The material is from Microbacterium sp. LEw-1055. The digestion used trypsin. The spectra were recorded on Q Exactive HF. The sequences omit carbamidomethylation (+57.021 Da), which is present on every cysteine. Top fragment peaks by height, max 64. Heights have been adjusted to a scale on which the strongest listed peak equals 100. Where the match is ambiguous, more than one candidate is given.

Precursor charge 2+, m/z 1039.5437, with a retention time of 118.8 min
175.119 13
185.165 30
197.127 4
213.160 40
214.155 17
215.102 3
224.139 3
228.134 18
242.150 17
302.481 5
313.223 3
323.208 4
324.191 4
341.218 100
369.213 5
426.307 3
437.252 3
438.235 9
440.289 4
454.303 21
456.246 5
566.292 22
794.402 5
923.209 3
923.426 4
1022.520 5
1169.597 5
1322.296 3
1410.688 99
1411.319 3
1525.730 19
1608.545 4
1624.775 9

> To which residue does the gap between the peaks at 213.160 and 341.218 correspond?
The match is glutamine (Q): gap 128.058, residue mass 128.059.

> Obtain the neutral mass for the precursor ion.
Multiplying (m/z − 1.00728) by 2 gives a neutral mass of 2077.073 Da.

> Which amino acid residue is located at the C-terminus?
R = arginine.

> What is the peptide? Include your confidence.
IVQLVDPGSFVELDEYVR (99%)

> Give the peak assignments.
mz,ion
175.119,y1
437.252,y3
566.292,y4
794.402,y6
1022.520,y8
1169.597,y9
1410.688,y12
1525.730,y13
1624.775,y14
213.160,b2
341.218,b3
454.303,b4
323.208,b3-H2O
324.191,b3-NH3
185.165,a2
313.223,a3
426.307,a4
214.155,internal QL-CO
215.102,internal VD
228.134,internal VQ
242.150,internal QL
440.289,internal VQLV
456.246,internal QLVD

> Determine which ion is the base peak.
The ion b3 gives the peak at m/z 341.218; it corresponds to the first 3 residues (IVQ), charge 1+.